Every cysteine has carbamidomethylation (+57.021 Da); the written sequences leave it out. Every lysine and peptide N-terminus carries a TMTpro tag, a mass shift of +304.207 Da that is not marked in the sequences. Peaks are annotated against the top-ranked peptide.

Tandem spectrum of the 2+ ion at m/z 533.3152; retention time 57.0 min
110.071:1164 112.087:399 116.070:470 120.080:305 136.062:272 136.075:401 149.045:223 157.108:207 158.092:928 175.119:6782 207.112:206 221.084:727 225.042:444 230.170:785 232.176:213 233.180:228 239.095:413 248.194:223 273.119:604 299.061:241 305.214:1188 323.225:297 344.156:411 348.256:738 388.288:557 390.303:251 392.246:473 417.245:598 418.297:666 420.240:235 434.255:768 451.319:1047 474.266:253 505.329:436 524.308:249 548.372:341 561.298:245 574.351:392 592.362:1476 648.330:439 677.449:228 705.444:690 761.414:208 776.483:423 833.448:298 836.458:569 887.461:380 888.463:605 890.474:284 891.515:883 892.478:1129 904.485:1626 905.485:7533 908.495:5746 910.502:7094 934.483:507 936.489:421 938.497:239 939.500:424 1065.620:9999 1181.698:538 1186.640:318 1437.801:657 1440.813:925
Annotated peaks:
m/z 175.119: y1
m/z 474.266: y4
m/z 561.298: y5
m/z 648.330: y6
m/z 418.297: b1
m/z 505.329: b2
m/z 592.362: b3
m/z 705.444: b4
m/z 776.483: b5
m/z 891.515: b6
m/z 157.108: y1-18
m/z 158.092: y1-17
m/z 273.119: y2-17
m/z 344.156: y3-17
m/z 574.351: b3-18
m/z 390.303: a1
m/z 677.449: a4
m/z 524.308: precursor-18(2+)
m/z 1065.620: precursor
m/z 112.087: imm. R-17
m/z 305.214: cleaved tag
Peptide: LSSIADR - 0.99
Theoretical neutral mass: 1064.6151 Da | Precursor mass error: +0.7 ppm | Share of listed intensity explained: 40% | Backbone bonds with an ion: 6 of 6 | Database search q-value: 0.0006 | Protein match: Sorting and assembly machinery component 50 homolog (Samm50, Q6AXV4)

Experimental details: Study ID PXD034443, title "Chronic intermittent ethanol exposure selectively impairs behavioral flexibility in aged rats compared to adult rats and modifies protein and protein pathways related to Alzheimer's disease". The sample is from Rattus norvegicus. Sample conditions: material: hippocampus; time: aged (70 weeks old at start); extract: phosphopeptide enrichment; tmt mix: ethanol gavage and water gavage rats; fraction: 4. Protease for the digest: trypsin. The mass spectrometer was Q Exactive HF.